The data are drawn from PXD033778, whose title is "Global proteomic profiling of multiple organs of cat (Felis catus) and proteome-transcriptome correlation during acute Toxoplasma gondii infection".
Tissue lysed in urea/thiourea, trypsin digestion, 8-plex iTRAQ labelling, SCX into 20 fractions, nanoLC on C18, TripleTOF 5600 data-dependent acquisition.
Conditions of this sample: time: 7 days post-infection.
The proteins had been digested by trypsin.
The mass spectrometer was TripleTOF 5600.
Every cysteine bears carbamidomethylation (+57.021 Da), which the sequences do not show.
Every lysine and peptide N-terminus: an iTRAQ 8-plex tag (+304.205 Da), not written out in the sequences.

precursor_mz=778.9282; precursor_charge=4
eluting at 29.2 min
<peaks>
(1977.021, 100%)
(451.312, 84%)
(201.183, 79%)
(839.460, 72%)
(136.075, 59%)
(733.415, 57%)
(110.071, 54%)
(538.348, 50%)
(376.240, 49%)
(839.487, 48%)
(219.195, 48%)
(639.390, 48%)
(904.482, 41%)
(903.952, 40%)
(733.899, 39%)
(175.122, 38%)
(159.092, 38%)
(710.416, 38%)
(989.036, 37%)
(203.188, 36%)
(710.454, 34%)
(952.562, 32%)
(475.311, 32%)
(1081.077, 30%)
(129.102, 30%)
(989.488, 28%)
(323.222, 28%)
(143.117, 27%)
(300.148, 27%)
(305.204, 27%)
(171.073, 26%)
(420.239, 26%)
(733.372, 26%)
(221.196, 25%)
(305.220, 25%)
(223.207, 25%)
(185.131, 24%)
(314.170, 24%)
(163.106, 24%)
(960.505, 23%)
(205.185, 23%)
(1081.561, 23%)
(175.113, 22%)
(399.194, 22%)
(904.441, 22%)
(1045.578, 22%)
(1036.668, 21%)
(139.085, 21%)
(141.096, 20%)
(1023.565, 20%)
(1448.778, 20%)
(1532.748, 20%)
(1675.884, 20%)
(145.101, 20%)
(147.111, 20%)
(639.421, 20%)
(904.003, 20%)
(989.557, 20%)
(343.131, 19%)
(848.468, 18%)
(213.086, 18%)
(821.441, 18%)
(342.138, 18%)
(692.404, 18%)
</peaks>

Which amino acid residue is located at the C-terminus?
That is lysine (K).

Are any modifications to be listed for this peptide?
Negative.

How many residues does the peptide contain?
The peptide has 21 residues.

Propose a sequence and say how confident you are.
- AVKEEGQDPDELGIALEATSK (very high, 99%)

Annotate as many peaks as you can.
y1	451.312
y2	538.348
y3	639.390
y5	839.487
y5^2	420.239
y6	952.562
b2	475.311
b4	1036.668
b8^2	733.415
b10^2	839.460
b11^2	903.952
b12^2	960.505
b13	1977.021
b13^2	989.036
b14^2	1045.578
b15^2	1081.077
b8-NH3	1448.778
int(ALE)	314.170

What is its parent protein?
Scaffold attachment factor B2 (SAFB2, A0ABI7ZP83), residues 166 to 186.

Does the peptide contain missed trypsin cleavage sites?
The missed-cleavage count is 1, with no cut after K3.

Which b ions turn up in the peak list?
b2, b4, b8, b10, b11, b12, b13, b14 and b15.

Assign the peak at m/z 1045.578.
Peak m/z 1045.578 -> b14^2: the first 14 residues (AVKEEGQDPDELGI), charge 2+.